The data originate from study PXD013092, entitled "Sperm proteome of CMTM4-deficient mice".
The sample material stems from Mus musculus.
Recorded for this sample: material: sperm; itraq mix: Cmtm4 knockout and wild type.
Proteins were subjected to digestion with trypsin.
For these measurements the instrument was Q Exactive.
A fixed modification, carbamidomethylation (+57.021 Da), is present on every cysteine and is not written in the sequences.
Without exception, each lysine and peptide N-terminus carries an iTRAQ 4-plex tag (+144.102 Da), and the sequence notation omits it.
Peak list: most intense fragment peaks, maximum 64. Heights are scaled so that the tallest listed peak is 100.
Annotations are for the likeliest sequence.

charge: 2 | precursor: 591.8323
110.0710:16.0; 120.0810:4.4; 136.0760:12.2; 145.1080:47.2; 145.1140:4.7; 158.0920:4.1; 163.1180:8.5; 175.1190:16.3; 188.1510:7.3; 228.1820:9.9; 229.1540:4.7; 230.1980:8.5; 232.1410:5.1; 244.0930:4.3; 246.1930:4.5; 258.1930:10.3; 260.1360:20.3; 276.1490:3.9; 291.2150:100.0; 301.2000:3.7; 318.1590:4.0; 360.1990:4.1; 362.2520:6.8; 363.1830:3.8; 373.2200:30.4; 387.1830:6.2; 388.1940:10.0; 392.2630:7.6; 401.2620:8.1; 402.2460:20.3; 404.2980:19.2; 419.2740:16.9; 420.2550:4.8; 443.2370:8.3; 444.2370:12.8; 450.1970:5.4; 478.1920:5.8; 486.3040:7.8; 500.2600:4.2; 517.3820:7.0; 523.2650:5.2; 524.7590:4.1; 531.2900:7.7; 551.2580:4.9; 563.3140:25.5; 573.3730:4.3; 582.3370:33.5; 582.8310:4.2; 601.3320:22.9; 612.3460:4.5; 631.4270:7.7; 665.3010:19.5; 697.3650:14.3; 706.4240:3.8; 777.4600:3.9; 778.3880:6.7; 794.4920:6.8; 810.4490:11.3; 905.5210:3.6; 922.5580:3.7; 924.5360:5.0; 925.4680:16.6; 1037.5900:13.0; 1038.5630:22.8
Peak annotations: [(291.2150, "y1+ +K"), (419.2740, "y2+ +Q"), (582.3370, "y3+ +Y"), (697.3650, "y4+ +D"), (810.4490, "y5+ +I"), (925.4680, "y6+ +D"), (258.1930, "b1+ +I"), (373.2200, "b2+ +D"), (486.3040, "b3+ +I"), (601.3320, "b4+ +D"), (401.2620, "y2-H2O+"), (402.2460, "y2-NH3+"), (230.1980, "a1+"), (582.8310, "precursor-H2O++"), (136.0760, "Imm-Y"), (145.1080, "tag ion")]
Best candidate: IDIDYQK
Match confidence: very strong, 99%
Monoisotopic mass: 1181.6536 Da | Precursor mass error: -3.0 ppm | Intensity explained: 49% | Cleavages seen: 6 of 6 | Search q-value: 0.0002 | Protein: Splicing factor 3B subunit 2 (Sf3b2, Q3UJB0) | Location: 547-553 | Protein's organism: Mus musculus